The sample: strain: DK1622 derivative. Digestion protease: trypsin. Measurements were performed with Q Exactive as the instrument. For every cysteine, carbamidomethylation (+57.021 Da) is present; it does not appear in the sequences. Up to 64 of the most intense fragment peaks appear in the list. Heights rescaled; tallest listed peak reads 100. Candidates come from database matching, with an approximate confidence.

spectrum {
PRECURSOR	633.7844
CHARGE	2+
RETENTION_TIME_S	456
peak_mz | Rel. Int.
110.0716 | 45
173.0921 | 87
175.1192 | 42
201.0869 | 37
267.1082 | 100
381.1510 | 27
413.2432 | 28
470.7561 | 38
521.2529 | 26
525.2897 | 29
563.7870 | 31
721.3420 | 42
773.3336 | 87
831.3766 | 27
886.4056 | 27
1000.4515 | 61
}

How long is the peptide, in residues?
Length: 10 residues.

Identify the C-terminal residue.
That is arginine (R).

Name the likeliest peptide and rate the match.
1. EHNLHDVSCR | very strong, 99%

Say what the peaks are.
110.0716: Imm-H
175.1192: y1
267.1082: b2
381.1510: b3
521.2529: y4
773.3336: y6
886.4056: y7
1000.4515: y8